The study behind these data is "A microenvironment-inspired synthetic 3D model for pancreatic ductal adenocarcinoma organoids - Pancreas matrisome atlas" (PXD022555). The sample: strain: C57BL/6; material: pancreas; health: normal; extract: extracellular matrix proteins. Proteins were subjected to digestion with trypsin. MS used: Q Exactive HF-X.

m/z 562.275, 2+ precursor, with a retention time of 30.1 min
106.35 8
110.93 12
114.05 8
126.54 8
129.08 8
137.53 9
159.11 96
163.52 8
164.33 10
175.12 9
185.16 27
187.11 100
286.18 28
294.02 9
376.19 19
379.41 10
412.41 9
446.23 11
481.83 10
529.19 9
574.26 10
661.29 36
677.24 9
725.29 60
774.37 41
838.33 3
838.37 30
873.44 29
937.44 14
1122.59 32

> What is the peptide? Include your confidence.
SVVLSM[+15.9949]DNSR
Reliability: 0.99

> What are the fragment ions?
ion	m/z
a2	159.11
y1	175.12
b2	187.11
b3	286.18
y3	376.19
y5-CH4SO	574.26
y6-CH4SO	661.29
y6	725.29
y7-CH4SO	774.37
y7	838.37
y8-CH4SO	873.44
y8	937.44

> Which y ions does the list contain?
y1, y3, y6, y7 and y8.

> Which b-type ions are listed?
b2 and b3.